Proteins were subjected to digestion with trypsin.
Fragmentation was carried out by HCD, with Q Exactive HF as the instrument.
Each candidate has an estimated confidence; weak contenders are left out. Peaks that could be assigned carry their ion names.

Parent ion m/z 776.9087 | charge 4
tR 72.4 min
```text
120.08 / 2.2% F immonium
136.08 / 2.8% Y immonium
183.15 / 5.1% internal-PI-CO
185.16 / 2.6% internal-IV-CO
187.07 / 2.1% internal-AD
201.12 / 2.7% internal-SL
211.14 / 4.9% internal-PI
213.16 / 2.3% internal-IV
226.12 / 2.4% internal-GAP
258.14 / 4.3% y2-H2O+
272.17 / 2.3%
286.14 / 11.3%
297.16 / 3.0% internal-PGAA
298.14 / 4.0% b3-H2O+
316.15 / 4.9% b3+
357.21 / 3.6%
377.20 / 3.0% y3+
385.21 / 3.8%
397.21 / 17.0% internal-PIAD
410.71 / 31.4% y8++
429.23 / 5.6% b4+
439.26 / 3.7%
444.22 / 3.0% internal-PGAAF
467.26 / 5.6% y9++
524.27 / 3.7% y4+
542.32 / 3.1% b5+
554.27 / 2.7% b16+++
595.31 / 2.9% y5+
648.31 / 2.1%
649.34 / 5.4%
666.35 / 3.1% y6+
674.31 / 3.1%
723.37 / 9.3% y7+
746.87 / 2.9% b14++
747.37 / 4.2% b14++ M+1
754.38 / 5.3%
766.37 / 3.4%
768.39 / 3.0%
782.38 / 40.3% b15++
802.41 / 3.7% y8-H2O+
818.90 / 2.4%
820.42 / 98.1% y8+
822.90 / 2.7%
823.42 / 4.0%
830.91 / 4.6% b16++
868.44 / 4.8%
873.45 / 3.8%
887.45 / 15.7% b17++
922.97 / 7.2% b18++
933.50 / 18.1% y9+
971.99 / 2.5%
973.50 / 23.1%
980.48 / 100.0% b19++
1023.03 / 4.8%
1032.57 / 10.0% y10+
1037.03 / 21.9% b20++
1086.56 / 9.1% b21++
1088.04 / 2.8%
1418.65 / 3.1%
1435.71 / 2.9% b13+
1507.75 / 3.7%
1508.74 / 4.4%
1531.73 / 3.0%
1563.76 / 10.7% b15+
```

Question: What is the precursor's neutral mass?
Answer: In daltons, 3103.606, from (m/z − 1.00728) × 4.

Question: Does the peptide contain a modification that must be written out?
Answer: No, nothing to report.

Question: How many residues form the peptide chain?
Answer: It contains 30 residues.

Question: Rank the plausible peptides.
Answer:
1. DSLIIYQGHHGDVGAPIADIVLPGAAFTEK	very strong

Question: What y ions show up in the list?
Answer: y3, y4, y5, y6, y7, y8, y9 and y10.